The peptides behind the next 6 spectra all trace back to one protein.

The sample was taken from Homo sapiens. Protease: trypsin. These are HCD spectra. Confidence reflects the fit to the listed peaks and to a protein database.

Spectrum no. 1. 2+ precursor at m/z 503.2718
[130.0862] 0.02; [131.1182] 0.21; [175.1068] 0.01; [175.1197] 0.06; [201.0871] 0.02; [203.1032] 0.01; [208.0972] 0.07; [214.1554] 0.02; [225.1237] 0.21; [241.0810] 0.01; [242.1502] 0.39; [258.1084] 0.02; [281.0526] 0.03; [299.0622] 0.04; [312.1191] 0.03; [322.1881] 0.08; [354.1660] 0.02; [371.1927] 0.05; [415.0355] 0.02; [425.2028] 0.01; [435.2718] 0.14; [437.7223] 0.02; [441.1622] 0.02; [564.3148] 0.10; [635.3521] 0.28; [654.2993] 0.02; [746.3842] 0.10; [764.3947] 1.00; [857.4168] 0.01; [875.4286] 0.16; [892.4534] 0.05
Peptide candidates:
  LQEAELFR | 99%
Ion assignments: 764.3947 [y6+], 242.1502 [b2+], 635.3521 [y5+], 225.1237 [b2-NH3+], 875.4286 [y7-NH3+], 435.2718 [y3+], 564.3148 [y4+], 746.3842 [y6-H2O+], 322.1881 [y2+], 175.1197 [y1+], 371.1927 [b3+], 892.4534 [y7+], 437.7223 [y7-H2O++], 201.0871 [EA internal], 258.1084 [QE internal], 354.1660 [b3-NH3+], 214.1554 [a2+], 425.2028 [b4-NH3+]

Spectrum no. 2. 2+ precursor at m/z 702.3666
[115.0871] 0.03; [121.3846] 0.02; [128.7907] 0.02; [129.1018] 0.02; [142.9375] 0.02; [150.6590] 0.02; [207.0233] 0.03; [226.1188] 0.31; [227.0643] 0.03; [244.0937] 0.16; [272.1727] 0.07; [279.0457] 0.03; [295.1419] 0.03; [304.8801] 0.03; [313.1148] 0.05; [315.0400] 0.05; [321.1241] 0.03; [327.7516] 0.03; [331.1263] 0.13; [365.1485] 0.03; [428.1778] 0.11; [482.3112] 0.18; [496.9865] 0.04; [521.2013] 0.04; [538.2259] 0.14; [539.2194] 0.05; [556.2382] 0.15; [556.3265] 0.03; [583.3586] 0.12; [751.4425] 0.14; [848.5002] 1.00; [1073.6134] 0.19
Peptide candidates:
  QDSPQPPATPLPR | 99%
Ion assignments: 848.5002 [y8+], 226.1188 [PQ internal], 1073.6134 [y10+], 482.3112 [y4+], 244.0937 [b2+], 556.2382 [b5+], 751.4425 [y7+], 538.2259 [b5-H2O+], 331.1263 [b3+], 583.3586 [y5+], 428.1778 [b4+], 272.1727 [y2+], 313.1148 [b3-H2O+], 227.0643 [b2-NH3+]

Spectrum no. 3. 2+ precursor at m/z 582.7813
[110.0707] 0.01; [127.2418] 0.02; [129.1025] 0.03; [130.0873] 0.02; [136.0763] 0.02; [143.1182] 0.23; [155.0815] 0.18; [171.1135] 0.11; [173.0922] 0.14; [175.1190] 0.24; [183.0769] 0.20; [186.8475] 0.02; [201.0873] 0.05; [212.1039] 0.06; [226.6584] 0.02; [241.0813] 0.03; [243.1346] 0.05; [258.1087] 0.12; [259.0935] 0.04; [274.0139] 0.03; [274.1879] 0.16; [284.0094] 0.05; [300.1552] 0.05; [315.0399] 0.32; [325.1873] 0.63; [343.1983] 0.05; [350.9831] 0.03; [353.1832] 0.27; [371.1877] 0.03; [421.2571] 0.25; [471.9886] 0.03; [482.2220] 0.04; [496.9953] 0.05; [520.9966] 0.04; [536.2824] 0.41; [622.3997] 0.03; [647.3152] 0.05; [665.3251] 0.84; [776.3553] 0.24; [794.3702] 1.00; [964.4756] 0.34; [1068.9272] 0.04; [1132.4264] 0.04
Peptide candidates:
  Q[Deamidated]AGLEEDFVR | 99%
Ion assignments: 794.3702 [y6+], 665.3251 [y5+], 536.2824 [y4+], 964.4756 [y8+], 353.1832 [b4-H2O+], 421.2571 [y3+], 776.3553 [y6-H2O+], 175.1190 [y1+], 143.1182 [GL-CO internal], 183.0769 [b2-H2O+], 274.1879 [y2+], 173.0922 [a2+], 258.1087 [b3+], 171.1135 [GL internal], 300.1552 [GLE internal], 201.0873 [b2+], 243.1346 [LE internal], 647.3152 [y5-H2O+], 482.2220 [b5-H2O+], 259.0935 [EE internal], 241.0813 [b3-NH3+]

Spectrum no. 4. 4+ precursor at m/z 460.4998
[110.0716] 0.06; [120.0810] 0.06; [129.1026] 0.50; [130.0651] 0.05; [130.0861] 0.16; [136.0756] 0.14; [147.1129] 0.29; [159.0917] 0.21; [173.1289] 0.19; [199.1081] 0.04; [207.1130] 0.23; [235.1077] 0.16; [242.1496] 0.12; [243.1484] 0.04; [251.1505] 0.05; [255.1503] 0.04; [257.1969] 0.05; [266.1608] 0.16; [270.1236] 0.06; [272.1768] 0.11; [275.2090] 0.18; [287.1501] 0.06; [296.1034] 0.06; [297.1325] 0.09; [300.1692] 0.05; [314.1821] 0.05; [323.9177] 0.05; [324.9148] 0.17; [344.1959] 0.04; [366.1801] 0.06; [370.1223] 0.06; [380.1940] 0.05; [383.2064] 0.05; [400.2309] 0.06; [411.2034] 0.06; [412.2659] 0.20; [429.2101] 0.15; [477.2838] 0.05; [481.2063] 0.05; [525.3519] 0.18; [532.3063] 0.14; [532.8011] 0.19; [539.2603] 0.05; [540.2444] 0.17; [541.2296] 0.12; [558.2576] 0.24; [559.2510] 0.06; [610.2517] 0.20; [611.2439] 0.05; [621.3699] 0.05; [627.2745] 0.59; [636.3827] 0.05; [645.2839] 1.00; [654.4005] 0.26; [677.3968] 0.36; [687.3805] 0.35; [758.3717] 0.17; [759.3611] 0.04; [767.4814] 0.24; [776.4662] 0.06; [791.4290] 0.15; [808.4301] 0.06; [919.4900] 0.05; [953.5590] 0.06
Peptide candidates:
  NKADESIQWLEIHKK | 99%
Ion assignments: 645.2839 [b6+], 627.2745 [b6-H2O+], 129.1026 [y1-H2O+], 147.1129 [y1+], 654.4005 [y5+], 767.4814 [y6+], 558.2576 [b5+], 159.0917 [imm W], 412.2659 [y3+], 532.8011 [y8-NH3++], 275.2090 [y2+], 525.3519 [y4+], 540.2444 [b5-H2O+], 758.3717 [b7+], 266.1608 [HK internal], 130.0861 [y1-NH3+], 429.2101 [b4+], 532.3063 [y8-H2O++], 541.2296 [b5-NH3+], 242.1496 [IQ internal], 272.1768 [WL-CO internal], 411.2034 [b4-H2O+], 110.0716 [imm H], 953.5590 [y7+], 636.3827 [y5-H2O+], 251.1505 [IH internal], 314.1821 [b3+], 257.1969 [y2-H2O+], 380.1940 [EIH internal], 477.2838 [y7++], 300.1692 [WL internal], 243.1484 [b2+]

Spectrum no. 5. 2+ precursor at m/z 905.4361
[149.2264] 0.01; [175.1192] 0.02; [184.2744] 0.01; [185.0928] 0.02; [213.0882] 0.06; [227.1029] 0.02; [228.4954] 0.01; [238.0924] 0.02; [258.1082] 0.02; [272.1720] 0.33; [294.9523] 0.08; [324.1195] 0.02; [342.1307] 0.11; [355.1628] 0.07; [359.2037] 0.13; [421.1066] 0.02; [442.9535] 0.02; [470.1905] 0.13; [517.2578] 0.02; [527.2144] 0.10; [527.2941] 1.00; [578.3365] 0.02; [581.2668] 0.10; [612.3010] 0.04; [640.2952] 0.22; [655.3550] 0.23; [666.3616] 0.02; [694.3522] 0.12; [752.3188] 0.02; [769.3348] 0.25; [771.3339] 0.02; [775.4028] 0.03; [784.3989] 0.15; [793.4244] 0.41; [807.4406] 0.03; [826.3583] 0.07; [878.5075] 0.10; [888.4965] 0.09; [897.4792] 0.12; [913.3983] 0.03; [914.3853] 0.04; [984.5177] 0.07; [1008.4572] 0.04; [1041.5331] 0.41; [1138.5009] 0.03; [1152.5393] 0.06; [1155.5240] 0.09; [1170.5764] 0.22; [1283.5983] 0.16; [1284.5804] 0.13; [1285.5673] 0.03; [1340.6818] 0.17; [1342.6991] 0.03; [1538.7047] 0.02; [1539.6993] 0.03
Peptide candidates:
  DPEQGLEGSLEQPASPR | 99%
Ion assignments: 527.2941 [y5+], 1041.5331 [y10+], 272.1720 [y2+], 769.3348 [b7+], 655.3550 [y6+], 1170.5764 [y11+], 640.2952 [b6+], 1340.6818 [y13+], 784.3989 [y7+], 359.2037 [y3+], 470.1905 [b4+], 897.4792 [y8+], 342.1307 [b3+], 527.2144 [b5+], 1155.5240 [b11+], 984.5177 [y9+], 355.1628 [PEQ internal], 826.3583 [b8+], 213.0882 [b2+], 612.3010 [a6+], 1008.4572 [b10-H2O+], 913.3983 [b9+], 1539.6993 [b15+ M+1], 1138.5009 [b11-NH3+], 1538.7047 [b15+], 752.3188 [b7-NH3+], 175.1192 [y1+], 185.0928 [a2+], 324.1195 [b3-H2O+], 258.1082 [EQ internal], 227.1029 [PE internal]

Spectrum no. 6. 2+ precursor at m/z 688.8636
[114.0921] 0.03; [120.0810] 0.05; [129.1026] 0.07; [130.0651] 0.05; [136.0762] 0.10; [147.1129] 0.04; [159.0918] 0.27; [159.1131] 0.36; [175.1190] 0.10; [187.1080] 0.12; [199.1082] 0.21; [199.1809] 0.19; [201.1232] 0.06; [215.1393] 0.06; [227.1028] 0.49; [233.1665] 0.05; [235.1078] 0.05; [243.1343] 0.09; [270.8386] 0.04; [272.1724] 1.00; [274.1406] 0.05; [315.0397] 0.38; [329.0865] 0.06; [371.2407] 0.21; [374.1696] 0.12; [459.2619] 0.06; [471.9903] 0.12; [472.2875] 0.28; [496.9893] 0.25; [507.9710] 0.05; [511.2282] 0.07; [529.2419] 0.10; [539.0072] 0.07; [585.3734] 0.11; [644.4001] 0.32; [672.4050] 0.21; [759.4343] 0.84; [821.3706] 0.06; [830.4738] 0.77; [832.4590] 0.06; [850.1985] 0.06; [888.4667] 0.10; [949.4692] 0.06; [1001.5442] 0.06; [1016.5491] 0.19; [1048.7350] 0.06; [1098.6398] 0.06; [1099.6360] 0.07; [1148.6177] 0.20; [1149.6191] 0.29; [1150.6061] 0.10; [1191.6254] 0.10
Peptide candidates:
  SVSSWASSITVPR | 99%
Ion assignments: 272.1724 [y2+], 759.4343 [y7+], 830.4738 [y8+], 159.1131 [a2+], 472.2875 [y4+], 159.0918 [imm W], 672.4050 [y6+], 371.2407 [y3+], 1016.5491 [y9+], 187.1080 [b2+], 585.3734 [y5+], 175.1190 [y1+], 529.2419 [b5-H2O+], 201.1232 [SI internal], 215.1393 [IT internal], 274.1406 [b3+]

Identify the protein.
Protein FAM161B (FAM161B, Q96MY7).

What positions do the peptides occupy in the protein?
SVSSWASSITVPR (161-173), LQEAELFR (307-314), QDSPQPPATPLPR (424-436), NKADESIQWLEIHKK (474-488), QAGLEEDFVR (572-581), DPEQGLEGSLEQPASPR (613-629).

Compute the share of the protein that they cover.
The coverage comes to 76 of 647 residues, or 12%.